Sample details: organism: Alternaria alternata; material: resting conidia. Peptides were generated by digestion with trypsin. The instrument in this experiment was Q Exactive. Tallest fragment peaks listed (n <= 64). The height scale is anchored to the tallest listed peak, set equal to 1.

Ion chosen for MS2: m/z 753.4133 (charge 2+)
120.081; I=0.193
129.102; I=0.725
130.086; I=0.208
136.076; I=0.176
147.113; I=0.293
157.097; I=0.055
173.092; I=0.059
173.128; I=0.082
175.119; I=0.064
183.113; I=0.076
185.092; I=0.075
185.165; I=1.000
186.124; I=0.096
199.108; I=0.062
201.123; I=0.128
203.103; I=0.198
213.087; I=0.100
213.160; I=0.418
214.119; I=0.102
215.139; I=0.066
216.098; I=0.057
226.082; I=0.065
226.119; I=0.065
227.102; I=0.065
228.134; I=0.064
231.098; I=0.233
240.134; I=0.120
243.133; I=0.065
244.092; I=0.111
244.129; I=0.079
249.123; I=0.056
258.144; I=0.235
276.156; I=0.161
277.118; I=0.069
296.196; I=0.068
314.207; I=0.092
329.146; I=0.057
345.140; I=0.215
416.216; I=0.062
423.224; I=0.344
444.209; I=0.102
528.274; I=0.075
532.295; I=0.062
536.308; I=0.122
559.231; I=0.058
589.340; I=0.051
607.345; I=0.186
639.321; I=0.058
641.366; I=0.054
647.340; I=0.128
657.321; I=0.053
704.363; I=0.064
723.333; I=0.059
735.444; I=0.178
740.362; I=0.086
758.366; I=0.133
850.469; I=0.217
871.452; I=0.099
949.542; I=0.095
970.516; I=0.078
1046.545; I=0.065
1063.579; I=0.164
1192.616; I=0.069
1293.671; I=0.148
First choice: LVTENVDKAIFEK, almost certain, 99%
Modifications: none
Formula: C68H112N16O22
Monoisotopic mass: 1504.8137 Da
Intensity explained: 80%
Termini: one end was not made by the enzyme
Residues the ladder does not order: L1-V2
Fragment assignments:
ion	m/z
y1	147.113
y2	276.156
y3	423.224
y4	536.308
y5	607.345
y6	735.444
y7	850.469
y8	949.542
y9	1063.579
y9++	532.295
y10	1192.616
y11	1293.671
y11++	647.340
b2	213.160
b3	314.207
b9	970.516
y1-H2O	129.102
y1-NH3	130.086
y2-H2O	258.144
y5-H2O	589.340
y9-NH3	1046.545
b3-H2O	296.196
a2	185.165
internal-VT-CO	173.128
internal-VT-H2O	183.113
internal-NV-CO	186.124
internal-VT	201.123
internal-TE-CO	203.103
internal-TE-H2O	213.087
internal-NV	214.119
internal-EN-CO	216.098
internal-EN-H2O	226.082
internal-TE	231.098
internal-EN	244.092
internal-DK	244.129
internal-FE-CO	249.123
internal-FE	277.118
internal-NVD	329.146
internal-TEN	345.140
internal-VTEN	444.209
Imm-F	120.081